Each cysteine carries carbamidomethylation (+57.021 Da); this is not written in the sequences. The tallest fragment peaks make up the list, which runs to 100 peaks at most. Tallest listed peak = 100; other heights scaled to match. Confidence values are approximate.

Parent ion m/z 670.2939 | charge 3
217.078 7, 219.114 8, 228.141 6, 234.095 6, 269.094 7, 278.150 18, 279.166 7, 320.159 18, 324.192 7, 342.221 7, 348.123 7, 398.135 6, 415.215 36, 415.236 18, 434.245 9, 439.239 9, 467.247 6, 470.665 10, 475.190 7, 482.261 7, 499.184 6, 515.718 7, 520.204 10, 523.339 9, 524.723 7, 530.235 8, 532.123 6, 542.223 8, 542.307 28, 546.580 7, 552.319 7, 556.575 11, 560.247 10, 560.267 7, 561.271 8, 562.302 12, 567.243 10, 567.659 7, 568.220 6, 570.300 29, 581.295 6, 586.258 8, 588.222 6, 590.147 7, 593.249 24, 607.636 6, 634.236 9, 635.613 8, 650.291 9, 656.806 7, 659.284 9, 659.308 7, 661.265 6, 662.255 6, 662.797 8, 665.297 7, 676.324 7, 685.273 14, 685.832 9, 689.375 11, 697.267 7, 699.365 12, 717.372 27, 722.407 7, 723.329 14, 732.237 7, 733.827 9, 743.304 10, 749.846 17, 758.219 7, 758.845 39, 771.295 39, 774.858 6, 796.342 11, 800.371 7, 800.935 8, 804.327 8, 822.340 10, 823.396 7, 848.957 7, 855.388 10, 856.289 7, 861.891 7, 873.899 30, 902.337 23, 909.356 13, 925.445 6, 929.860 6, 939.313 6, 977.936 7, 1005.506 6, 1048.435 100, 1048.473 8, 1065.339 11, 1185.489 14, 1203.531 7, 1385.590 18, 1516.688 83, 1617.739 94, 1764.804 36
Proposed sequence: DEFTAFLHPEEYDHMK 99%
PTMs: none; Chemical formula: C91H125N21O29S; Calculated monoisotopic mass: 2007.8673 Da; Precursor error: -3.7 ppm; Explained intensity: 48%; Bonds covered: 10 of 15; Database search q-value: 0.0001; Observed mass: 2007.860 Da
Assignments:
217.078 a2
219.114 internal AF
278.150 y2
320.159 internal FTA
415.215 y3
475.190 b4-H2O
515.718 y8-H2O++
524.723 y8++
530.235 y4
593.249 y9++
634.236 internal PEEYD
723.329 y11++
749.846 y12-H2O++
758.845 y12++
771.295 internal PEEYDH
800.371 y13-H2O++
804.327 y6-H2O
822.340 y6
873.899 y14-H2O++
1048.435 y8
1185.489 y9
1516.688 y12
1617.739 y13
1764.804 y14

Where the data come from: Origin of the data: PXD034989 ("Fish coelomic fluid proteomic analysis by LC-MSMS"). Proteolysis: trypsin. For these measurements the instrument was timsTOF Pro.